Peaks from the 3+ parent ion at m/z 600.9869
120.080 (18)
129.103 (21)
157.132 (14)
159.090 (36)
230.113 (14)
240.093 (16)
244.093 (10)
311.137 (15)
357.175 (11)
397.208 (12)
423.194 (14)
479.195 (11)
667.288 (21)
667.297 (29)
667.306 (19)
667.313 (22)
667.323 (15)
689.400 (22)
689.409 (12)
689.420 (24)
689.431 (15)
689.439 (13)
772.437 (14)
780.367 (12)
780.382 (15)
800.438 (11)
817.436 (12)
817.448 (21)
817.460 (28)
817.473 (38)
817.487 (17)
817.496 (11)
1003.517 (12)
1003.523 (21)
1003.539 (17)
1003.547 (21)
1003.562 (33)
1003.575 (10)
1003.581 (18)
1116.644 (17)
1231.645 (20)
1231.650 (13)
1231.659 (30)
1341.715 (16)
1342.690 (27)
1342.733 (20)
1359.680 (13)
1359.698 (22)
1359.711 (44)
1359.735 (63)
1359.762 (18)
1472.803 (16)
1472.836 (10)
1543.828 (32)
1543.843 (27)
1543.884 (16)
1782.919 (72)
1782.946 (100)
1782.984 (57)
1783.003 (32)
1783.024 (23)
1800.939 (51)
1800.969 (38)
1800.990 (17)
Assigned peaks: y5 689.409; y6 +Q 817.473; y7 +W 1003.547; y8 +L 1116.644; y9 +D 1231.659; y10 +Q 1359.711; y11 +I 1472.803; y12 +A 1543.843; y6-NH3 800.438; y10-H2O 1341.715; y10-NH3 1342.690; b3-H2O 311.137; b6-H2O 667.306; b7-H2O 780.382; a2 230.113; parent 1800.939; int IQD 357.175; immonium W 159.090; y10-H2O 13C 1342.733
First choice: QEAIQDLWQWRKSL
Reliability: 99%
PTMs: none | Chemical formula: C82H125N23O23 | Monoisotopic mass: 1799.9319 Da | Precursor error: +3.9 ppm | Explained intensity: 30% | Bonds covered: 8 of 13 | Species: Homo sapiens | Measured neutral mass: 1799.939 Da | Residues the ladder does not order: Q1-E2, W10-L14

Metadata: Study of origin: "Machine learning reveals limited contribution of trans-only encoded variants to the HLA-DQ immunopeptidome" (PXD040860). Species sampled: Homo sapiens. Was there a digestion step? No, the peptides were measured without protease treatment. Data acquired on TripleTOF 5600.